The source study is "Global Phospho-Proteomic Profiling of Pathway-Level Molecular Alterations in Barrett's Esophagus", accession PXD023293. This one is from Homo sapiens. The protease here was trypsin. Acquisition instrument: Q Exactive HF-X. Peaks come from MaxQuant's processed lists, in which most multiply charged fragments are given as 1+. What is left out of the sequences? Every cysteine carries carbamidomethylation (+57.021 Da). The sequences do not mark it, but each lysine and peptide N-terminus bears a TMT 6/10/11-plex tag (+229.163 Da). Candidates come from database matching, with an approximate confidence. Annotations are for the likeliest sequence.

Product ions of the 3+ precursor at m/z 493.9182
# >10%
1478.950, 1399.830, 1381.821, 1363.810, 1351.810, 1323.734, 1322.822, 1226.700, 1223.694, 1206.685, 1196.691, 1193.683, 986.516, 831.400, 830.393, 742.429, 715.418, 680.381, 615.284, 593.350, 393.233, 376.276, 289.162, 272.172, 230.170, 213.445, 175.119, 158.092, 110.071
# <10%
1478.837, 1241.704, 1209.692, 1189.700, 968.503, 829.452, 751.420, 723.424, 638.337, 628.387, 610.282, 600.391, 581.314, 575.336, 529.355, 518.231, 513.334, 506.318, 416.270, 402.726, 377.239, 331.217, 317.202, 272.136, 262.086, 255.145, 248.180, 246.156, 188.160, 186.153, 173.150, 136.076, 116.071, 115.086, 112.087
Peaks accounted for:
- 175.119: y1
- 289.162: y2
- 518.231: y4
- 615.284: y5
- 393.233: b1
- 506.318: b2
- 593.350: b3
- 680.381: b4
- 751.420: b5
- 158.092: y1-NH3
- 272.136: y2-NH3
- 575.336: b3-H2O
- 723.424: a5
- 112.087: immonium R-NH3
- 136.076: immonium Y
- 230.170: intact tag
Suggested sequence: YLSSANPNDNR
Certainty: 0.99
Mods: only the fixed ones
Chemical formula: C59[13C]4H99N18[15N]O22
Monoisotopic mass: 1478.7317 Da
Mass error: +0.7 ppm
Bond coverage: 9 of 10
Protein: Rho-associated protein kinase 1 (ROCK1, Q13464)
Residues: 405-415
Species: Homo sapiens
Measured neutral mass: 1478.733 Da
Residues whose order the peaks leave open: N8-D9